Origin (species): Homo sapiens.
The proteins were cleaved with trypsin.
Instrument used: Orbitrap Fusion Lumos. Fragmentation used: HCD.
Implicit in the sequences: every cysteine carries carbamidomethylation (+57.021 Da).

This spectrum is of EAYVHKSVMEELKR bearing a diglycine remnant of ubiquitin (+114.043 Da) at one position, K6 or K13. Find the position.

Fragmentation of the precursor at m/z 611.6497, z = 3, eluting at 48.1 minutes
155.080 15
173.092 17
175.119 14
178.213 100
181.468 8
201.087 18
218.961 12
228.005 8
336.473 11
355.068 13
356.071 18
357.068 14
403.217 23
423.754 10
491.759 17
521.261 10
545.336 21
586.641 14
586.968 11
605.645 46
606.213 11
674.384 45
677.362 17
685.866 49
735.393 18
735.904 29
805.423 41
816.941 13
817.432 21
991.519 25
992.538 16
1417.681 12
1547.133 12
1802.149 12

K6 accounts for y5 at 674.384, y6 at 805.423 and y8 at 991.519, which K13 cannot do. The location is K6: EAYVHK(+114.04)SVMEELKR.

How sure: very high
Matched peaks: 173.092 a2 | 175.119 y1 | 201.087 b2 | 403.217 y6++ | 545.336 y4 | 605.645 precursor-H2O+++ | 674.384 y5 | 677.362 y10-NH3++ | 685.866 y10++ | 735.393 y11++ | 805.423 y6 | 816.941 y12++ | 991.519 y8